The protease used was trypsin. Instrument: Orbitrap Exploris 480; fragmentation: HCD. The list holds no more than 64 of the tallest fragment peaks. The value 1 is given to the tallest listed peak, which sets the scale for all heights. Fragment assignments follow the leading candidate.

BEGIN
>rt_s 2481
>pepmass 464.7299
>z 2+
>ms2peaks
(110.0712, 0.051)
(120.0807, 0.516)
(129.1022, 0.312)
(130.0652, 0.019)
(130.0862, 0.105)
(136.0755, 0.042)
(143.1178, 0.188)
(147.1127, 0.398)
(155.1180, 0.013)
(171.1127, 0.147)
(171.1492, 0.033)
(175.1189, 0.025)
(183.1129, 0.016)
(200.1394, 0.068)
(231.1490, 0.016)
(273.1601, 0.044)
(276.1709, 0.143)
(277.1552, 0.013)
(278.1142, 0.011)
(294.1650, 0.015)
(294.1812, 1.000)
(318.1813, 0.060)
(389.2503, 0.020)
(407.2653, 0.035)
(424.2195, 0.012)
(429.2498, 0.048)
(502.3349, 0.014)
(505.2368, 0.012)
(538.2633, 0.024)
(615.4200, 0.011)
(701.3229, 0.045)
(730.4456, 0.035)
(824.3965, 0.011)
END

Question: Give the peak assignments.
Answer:
mz,ion
147.11,y1 +K
424.22,y3 +NY
538.26,y4 +N
701.32,y5 +Y
505.24,b4
129.10,y1-H2O
130.09,y1-NH3
200.14,a2
136.08,immonium Y

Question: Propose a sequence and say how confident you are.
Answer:
1) NLYNNYK | fairly high, 95%

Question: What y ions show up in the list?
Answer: y1, y3, y4 and y5.